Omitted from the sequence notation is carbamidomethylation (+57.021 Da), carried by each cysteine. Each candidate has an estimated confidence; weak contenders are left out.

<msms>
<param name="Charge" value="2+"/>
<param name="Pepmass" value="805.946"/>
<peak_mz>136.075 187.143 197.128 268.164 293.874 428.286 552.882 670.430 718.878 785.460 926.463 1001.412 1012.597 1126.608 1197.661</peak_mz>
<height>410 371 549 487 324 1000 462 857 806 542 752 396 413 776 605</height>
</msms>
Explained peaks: none
Best candidate: unknown
Neutral mass: 1609.877 Da

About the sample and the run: Derived from Plasmodium berghei anka. Sample conditions: strain: ANKA; extract: immunoprecipitation (on-bead digest). Tandem mass spectra were obtained on Q Exactive HF.